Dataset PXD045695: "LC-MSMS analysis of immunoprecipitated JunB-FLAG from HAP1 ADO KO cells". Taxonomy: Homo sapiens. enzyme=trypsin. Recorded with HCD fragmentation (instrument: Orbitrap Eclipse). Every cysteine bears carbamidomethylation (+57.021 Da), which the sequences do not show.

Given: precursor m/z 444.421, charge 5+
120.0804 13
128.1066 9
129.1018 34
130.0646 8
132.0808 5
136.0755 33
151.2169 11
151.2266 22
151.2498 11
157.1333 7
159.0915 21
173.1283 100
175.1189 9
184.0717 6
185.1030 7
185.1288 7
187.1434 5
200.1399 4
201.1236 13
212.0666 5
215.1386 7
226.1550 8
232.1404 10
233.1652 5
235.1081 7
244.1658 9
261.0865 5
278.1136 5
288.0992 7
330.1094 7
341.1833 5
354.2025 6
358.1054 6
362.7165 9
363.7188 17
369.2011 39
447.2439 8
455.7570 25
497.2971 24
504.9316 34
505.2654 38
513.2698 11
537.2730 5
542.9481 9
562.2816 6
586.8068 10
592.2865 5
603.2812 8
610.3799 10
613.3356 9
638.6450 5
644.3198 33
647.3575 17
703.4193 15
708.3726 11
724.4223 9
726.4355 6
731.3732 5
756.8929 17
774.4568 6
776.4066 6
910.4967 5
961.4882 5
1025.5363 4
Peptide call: SINNYNPKDFDWNLKHGR (prob. 0.99)
Modified residues: none; Elemental formula: C99H144N30O29; Calculated mass: 2217.0715 Da; Bond coverage: 14 of 17; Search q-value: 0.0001; Taxon: Homo sapiens; Order not shown by the fragments: S1-I2, N3-Y5
Peak labels: 175.1189 is y1, 232.1404 is y2, 369.2011 is y3, 185.1030 is y3 2+, 497.2971 is y4, 610.3799 is y5, 724.4223 is y6, 362.7165 is y6 2+, 910.4967 is y7, 455.7570 is y7 2+, 1025.5363 is y8, 513.2698 is y8 2+, 586.8068 is y9 2+, 644.3198 is y10 2+, 708.3726 is y11 2+, 756.8929 is y12 2+, 504.9316 is y12 3+, 542.9481 is y13 3+, 201.1236 is b2, 592.2865 is b5, 354.2025 is y6-NH3 2+, 447.2439 is y7-NH3 2+, 173.1283 is a2, 226.1550 is PK internal, 278.1136 is NY internal, 341.1833 is PKD internal, 603.2812 is PKDFD internal, 120.0804 is immonium F, 136.0755 is immonium Y, 159.0915 is immonium W, 505.2654 is y12 3+ iso1